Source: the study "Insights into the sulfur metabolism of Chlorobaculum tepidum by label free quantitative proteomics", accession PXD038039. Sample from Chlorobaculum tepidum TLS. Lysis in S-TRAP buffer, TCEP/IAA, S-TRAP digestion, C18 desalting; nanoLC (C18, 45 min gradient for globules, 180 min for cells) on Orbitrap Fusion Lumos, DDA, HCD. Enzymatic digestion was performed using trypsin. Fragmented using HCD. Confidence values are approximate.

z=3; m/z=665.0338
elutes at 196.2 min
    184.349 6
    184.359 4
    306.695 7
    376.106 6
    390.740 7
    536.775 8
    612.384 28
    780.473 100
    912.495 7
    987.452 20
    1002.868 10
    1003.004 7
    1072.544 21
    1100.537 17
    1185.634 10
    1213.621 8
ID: GLDFTGLFNLLPAPLNIR and a sodium ion in place of a proton (+21.982 Da), position not fixed by the fragments - possible, 40%
Measured neutral mass: 1992.080 Da
Interpreted peaks: y5 = 612.38 | y5^2 = 306.70 | y7 +PA = 780.47 | y7^2 = 390.74 | b9 = 987.45 | b10 +L = 1100.54 | b11 +L = 1213.62 | a10 = 1072.54 | a11 = 1185.63